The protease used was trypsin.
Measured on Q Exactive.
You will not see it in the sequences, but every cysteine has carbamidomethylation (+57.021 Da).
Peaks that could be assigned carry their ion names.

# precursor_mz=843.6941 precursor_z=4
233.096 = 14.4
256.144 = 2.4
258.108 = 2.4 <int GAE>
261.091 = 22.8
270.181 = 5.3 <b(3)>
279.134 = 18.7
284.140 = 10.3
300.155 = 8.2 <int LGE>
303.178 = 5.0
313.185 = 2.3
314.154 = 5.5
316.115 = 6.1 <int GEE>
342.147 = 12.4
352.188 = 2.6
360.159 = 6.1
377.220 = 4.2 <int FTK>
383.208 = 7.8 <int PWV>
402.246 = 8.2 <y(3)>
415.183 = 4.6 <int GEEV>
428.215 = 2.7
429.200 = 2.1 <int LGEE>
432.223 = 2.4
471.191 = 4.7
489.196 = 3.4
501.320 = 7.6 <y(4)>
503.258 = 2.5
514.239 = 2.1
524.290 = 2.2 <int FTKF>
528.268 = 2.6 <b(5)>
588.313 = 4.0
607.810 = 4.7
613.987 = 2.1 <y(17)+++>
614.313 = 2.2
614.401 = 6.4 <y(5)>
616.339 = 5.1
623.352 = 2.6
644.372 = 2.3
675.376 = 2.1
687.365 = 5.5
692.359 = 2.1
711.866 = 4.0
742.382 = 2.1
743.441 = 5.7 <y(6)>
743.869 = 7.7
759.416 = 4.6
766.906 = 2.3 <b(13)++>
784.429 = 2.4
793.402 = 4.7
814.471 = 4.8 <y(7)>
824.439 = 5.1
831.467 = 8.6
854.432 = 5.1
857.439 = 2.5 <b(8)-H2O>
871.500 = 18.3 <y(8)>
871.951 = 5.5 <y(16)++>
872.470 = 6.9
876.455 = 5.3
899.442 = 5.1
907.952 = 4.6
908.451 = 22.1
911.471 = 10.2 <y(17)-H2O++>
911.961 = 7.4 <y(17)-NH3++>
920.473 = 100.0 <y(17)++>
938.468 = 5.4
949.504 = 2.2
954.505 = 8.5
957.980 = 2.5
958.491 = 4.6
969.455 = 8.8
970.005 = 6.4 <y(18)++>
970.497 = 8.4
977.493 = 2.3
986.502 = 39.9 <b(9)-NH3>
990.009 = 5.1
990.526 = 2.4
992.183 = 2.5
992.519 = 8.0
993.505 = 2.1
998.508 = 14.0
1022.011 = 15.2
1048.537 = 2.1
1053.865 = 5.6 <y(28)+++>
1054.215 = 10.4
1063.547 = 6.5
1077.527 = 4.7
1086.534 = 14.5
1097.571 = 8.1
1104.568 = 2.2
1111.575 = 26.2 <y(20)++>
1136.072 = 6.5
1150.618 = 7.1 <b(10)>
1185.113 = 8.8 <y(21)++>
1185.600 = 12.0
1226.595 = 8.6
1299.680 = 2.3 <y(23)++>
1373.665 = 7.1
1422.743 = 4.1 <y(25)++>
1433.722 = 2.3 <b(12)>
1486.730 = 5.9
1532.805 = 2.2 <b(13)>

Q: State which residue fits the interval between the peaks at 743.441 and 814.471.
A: The gap is 71.030, which matches alanine (A), residue mass 71.037.

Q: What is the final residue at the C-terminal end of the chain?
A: The residue is arginine (R).

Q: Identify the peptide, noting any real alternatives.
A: VLGEEVFTKFPWVPGIRPMSDDGAELVLNR, confident
Probably co-isolated: EMVEAGVETVIM(ox)EVSSHALAQER/3 at m/z 844.41, with b(2) 261.091, b(3) 360.159, y(3) 432.223, y(4) 503.258, y(5) 616.339, y(7) 824.439, y(9) 998.508, y(10) 1097.571, y(13) 1486.730